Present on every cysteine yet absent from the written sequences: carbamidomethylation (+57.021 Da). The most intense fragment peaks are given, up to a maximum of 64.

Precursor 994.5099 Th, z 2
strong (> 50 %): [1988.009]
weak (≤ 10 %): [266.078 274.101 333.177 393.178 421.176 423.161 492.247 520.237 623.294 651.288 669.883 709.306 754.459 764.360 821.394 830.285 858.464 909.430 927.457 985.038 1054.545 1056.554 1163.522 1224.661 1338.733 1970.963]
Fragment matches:
  333.18 y(3) +GEK
  1054.55 y(9)
  1224.66 y(11) +GL
  274.10 b(3) +SGE
  421.18 b(4) +F
  520.24 b(5) +V
  651.29 b(6) +M
  764.36 b(7) +I
  821.39 b(8) +G
  393.18 a(4)
  492.25 a(5)
  1988.01 parent
Peptide: SGEFVMIGLPPREELGEK
Probability: 90%
Modified residues: none; Theoretical neutral mass: 1987.0085 Da; Matched intensity: 86%; Cleavages seen: 8 of 17; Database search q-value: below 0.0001; Source protein: ferredoxin--NADP(+) reductase (CCNA_03314, A0A0H3CCT2); Residues: 81-98; Taxon: Caulobacter vibrioides; Precursor neutral mass: 1987.005 Da; Residues the ladder does not order: S1-E3, P10-L15, G16-K18

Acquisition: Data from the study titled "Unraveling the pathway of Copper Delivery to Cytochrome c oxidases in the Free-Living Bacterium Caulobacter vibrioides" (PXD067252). The sample originates from Caulobacter vibrioides NA1000. The protease here was trypsin. Mass spectrometer: timsTOF Pro.